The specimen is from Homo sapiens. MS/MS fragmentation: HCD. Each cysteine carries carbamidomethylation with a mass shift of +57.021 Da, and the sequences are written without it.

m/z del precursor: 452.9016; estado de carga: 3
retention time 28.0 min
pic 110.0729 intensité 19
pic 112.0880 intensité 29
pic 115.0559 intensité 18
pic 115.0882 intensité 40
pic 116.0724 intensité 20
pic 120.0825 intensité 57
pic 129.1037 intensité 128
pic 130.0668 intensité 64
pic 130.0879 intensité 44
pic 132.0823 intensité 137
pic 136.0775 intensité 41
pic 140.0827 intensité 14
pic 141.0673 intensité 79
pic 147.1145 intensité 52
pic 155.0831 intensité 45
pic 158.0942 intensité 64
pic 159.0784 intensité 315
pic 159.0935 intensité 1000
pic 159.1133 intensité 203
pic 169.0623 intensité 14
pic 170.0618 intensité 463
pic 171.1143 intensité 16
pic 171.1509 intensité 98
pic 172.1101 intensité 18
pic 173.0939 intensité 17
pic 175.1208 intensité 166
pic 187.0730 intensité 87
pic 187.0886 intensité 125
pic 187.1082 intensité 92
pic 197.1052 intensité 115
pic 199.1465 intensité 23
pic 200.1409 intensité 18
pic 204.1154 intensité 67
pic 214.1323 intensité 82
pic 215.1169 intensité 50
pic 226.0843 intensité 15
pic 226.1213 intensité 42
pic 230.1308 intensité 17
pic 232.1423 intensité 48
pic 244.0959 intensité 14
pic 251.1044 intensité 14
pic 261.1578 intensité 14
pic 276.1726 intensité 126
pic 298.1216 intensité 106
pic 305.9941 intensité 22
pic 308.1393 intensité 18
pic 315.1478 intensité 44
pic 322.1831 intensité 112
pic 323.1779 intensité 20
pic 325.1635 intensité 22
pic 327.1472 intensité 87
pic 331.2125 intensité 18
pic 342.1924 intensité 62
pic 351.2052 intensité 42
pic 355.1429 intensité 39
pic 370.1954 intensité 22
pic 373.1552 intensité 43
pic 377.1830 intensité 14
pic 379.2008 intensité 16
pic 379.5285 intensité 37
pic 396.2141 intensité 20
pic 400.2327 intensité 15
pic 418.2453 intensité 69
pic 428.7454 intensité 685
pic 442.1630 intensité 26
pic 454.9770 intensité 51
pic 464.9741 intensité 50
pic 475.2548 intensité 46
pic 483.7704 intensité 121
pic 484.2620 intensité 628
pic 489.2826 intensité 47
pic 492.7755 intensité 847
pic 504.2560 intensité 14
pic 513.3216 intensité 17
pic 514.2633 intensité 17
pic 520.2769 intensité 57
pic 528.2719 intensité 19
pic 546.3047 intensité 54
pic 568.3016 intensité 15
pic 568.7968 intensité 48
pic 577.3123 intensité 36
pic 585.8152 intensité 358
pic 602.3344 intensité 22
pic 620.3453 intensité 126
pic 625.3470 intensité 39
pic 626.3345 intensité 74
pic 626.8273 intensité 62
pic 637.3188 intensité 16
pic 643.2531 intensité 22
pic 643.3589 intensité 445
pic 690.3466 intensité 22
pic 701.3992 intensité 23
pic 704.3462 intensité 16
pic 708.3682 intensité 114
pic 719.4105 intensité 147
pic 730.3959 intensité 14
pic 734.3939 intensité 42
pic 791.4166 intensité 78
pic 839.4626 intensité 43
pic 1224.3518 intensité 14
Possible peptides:
#1 DAWQGRPGASVGR	99%
Modified residues: none
Monoisotopic mass: 1355.6694 Da
Explained intensity: 64%
Cleavages seen: 11 of 12
From protein: Myeloid differentiation primary response protein MyD88 (MYD88, Q99836)
Residues: 76-88
Species: Homo sapiens
Neutral mass: 1355.683 Da
Order not fixed by the main ion series: D1-A2
Assignments: y1 +R 175.12; y2 +G 232.14; y3 +V 331.21; y4 +S 418.25; y5 +A 489.28; y6 +G 546.30; y7 +P 643.36; y7 2+ 322.18; y8 2+ +R 400.23; y9 2+ +G 428.75; y10 2+ +Q 492.78; y11 2+ +W 585.82; b2 +DA 187.07; b3 +W 373.16; y1-NH3 158.09; y2-H2O 214.13; y2-NH3 215.12; y7-H2O 625.35; y7-NH3 626.33; y9-NH3 839.46; y10-H2O 2+ 483.77; y10-NH3 2+ 484.26; b2-H2O 169.06; b3-H2O 355.14; a2 159.08; internal PG 155.08; internal SV-CO 159.11; internal SV 187.11; internal PGA 226.12; internal WQ 315.15; internal QGR 342.19; internal WQGR 528.27; R-NH3 immonium 112.09; W immonium 159.09